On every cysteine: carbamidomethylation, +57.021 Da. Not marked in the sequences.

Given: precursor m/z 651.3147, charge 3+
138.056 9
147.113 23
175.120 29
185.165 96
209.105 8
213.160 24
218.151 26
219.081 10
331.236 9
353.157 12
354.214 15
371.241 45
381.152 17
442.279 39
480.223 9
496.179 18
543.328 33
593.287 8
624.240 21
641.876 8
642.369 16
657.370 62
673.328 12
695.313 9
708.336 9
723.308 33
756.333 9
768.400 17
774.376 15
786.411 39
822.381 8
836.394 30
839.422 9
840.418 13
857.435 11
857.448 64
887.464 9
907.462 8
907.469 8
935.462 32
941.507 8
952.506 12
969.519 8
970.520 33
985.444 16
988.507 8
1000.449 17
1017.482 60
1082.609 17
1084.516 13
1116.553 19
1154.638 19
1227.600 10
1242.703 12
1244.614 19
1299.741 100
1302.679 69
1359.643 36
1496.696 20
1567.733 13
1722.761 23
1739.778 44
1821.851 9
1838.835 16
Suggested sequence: LVGDAHDQVCAENTAPVR, probability 0.99
Monoisotopic mass: 1950.9218 Da; Bond coverage: 14 of 17; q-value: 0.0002; Source protein: Ribose operon repressor (rbsR2, A0ABY3Z973); Protein's organism: Streptomyces rimosus; Neutral mass: 1950.922 Da
Fragment ions:
| m/z | ion |
|---|---|
| 175.120 | y1+ |
| 371.241 | y3+ |
| 442.279 | y4+ |
| 543.328 | y5+ |
| 657.370 | y6+ |
| 786.411 | y7+ |
| 857.448 | y8+ |
| 1017.482 | y9+ |
| 1116.553 | y10+ |
| 1244.614 | y11+ |
| 1359.643 | y12+ |
| 1496.696 | y13+ |
| 1567.733 | y14+ |
| 1739.778 | y16+ |
| 213.160 | b2+ |
| 708.336 | b7+ |
| 836.394 | b8+ |
| 935.462 | b9+ |
| 354.214 | y3-NH3+ |
| 768.400 | y7-H2O+ |
| 840.418 | y8-NH3+ |
| 1000.449 | y9-NH3+ |
| 1722.761 | y16-NH3+ |
| 185.165 | a2+ |
| 907.469 | a9+ |
| 209.105 | AH internal |
| 381.152 | HDQ internal |
| 480.223 | HDQV internal |

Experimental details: Species sampled: Streptomyces rimosus subsp. rimosus. Experimental condition: material: cells. Proteins were cut into peptides with trypsin. Instrument | Q Exactive HF. Processing: isotope clusters collapsed and converted to charge 1; other peaks left as measured.